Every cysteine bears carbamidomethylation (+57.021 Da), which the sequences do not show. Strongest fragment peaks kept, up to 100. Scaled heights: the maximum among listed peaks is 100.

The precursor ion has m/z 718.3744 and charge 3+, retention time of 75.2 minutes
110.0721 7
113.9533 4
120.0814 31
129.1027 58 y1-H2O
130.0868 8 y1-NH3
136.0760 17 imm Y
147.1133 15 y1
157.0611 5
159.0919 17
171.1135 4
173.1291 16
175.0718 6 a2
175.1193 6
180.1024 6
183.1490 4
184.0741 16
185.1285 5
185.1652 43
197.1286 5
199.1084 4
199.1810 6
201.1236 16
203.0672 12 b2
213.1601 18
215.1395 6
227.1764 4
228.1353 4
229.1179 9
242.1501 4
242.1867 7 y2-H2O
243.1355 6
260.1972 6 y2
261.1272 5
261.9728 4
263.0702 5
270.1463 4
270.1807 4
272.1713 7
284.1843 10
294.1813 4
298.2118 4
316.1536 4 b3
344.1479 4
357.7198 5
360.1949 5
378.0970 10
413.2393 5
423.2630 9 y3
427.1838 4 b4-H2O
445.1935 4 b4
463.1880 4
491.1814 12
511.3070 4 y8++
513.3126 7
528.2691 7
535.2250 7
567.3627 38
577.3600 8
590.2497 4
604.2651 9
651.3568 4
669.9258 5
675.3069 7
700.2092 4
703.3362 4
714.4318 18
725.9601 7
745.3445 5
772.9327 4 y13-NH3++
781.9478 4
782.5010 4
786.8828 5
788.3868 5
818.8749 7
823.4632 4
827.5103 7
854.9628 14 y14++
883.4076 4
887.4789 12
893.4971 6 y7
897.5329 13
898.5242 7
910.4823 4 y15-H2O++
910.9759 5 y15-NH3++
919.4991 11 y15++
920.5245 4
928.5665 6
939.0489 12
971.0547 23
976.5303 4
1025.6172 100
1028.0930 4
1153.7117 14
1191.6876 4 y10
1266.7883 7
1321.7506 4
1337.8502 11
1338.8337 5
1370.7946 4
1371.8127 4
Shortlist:
- SDLEM[+15.9949]QIEGLKEELVYLK - 0.90
Calculated mass: 2152.0973 Da; Error: +1.9 ppm; Explained intensity: 21%; Bond coverage: 9 of 17; Stretches of unproven order: S1-D2, M5-E8, G9-L10, E12-V15
Further peaks fit a co-eluting peptide: VLM[+15.9949]DDLIALKPTIFPVVPR, 3+, precursor 718.42. Ions: 175.1193 y1, 213.1601 b2, 272.1713 y2, 360.1949 b3, 567.3627 y5, 590.2497 b5, 703.3362 b6, 714.4318 y6, 928.5665 y8, 1025.6172 y9, 1153.7117 y10

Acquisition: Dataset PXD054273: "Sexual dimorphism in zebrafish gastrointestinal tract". The sample comes from Danio rerio. Sample conditions: material: gastrointestinal tract. The peptides result from digestion with trypsin. These are HCD spectra acquired on Q Exactive HF.